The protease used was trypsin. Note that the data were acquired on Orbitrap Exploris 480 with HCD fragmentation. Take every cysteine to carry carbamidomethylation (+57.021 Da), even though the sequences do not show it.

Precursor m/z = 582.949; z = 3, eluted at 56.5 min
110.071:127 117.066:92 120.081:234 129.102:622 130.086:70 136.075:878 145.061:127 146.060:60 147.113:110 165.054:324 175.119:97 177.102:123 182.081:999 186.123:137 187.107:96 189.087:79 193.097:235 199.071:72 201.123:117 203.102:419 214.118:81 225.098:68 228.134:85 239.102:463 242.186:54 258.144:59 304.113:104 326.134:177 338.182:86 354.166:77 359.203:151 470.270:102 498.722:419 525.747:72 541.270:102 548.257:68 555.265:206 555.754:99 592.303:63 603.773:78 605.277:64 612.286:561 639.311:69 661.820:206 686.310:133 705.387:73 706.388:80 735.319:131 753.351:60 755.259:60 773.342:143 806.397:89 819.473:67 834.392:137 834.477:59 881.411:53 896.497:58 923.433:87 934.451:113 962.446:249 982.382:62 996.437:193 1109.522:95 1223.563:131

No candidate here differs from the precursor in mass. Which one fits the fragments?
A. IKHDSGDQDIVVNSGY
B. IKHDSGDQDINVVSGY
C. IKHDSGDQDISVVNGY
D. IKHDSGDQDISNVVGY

B
Totals of matched b and y ions: 10 for A, 13 for B, 9 for C and 9 for D.

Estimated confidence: high
Ion assignments:
y1 182.081
imm Y 136.075
b11 2+ 612.286
y2 239.102
b9 2+ 498.722
b10 2+ 555.265
b12 2+ 661.820
b9 996.437
y3 326.134
int NV-CO 186.123
b11 1223.563
int SG 145.061
imm H 110.071
int VS 187.107
b10 1109.522
int SG-CO 117.066
int IN 228.134
int NV 214.118
b11-NH3 2+ 603.773
b7 753.351
b2 242.186
b8 881.411